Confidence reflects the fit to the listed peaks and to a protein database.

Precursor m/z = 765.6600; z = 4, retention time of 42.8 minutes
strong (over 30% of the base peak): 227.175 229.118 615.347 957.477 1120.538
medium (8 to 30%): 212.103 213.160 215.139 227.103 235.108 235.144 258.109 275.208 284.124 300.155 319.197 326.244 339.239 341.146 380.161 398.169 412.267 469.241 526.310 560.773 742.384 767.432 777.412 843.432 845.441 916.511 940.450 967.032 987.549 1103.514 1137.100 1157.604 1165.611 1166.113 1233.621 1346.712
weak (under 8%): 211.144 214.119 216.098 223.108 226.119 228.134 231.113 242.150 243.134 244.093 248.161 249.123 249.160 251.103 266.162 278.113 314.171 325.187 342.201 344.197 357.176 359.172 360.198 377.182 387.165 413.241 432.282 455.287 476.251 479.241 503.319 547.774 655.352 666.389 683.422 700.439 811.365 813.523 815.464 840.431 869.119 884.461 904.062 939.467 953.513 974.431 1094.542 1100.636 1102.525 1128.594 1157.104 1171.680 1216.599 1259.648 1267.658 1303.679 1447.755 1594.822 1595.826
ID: LLVEAGFGPENPLKFTLLYNTSENHKK
Assignment confidence: very high, 99%
Modifications: none
From protein: Oligopeptide transport system permease protein B (oppA, B6EH49)
Position in protein: 384-410
Organism: Aliivibrio salmonicida
Observed mass: 3058.611 Da
Residues the ladder does not order: G6-F7, P9-N11, P12-K14
Peak identities: int(PL) (211.144), int(NP) (212.103), int(TL) (215.139), int(NT) (216.098), int(PE) (227.103), b2+ (227.175), int(VE) (229.118), int(FT-H2O) (231.113), int(EN) (244.093), int(FT) (249.123), int(EAG) (258.109), int(HK) (266.162), y2+ (275.208), int(YN) (278.113), int(GPE) (284.124), int(VEA) (300.155), int(NPL) (325.187), b3+ (326.244), int(PLK) (339.239), int(PEN) (341.146), int(LVE) (342.201), int(VEAG) (357.176), int(GFGP) (359.172), int(GPEN) (398.169), y3+ (412.267), int(LVEA) (413.241), b4+ (455.287), y8++ (479.241), y4+ (526.310), y9++ (560.773), y5+ (655.352), int(PLKFTL) (700.439), y6+ (742.384), y20+++ (777.412), y7+ (843.432), y22+++ (845.441), y23+++ (869.119), y8-H2O+ (939.467), y8-NH3+ (940.450), y8+ (957.477), y16++ (967.032), y9-H2O+ (1102.525), y9-NH3+ (1103.514), y9+ (1120.538), y19-NH3++ (1128.594), y19++ (1137.100), y20-NH3++ (1157.104), y20-NH3++ isotope (1157.604), y20++ (1165.611), y20++ isotope (1166.113), y10-NH3+ (1216.599), y10+ (1233.621), b23++ (1267.658), y11+ (1346.712), y12+ (1447.755), y13+ (1594.822), y13+ isotope (1595.826)
Probably co-isolated: LVIDNATQGQANNWTYALATK, charge 3, m/z 764.73; its peaks: b2+ (213.160), y2+ (248.161), y3+ (319.197), y4+ (432.282), y5+ (503.319), y7+ (767.432), y8+ (953.513)

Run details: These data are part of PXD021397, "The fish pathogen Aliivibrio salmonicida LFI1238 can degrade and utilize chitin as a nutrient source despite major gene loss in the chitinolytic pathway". Sample origin: Aliivibrio salmonicida LFI1238. The sample: strain: LFI1238; medium: minimal medium with 1% beta-chitin as sole carbon source; time: mid-exponential phase. The digesting enzyme was trypsin. Instrument and fragmentation method: Q Exactive, HCD.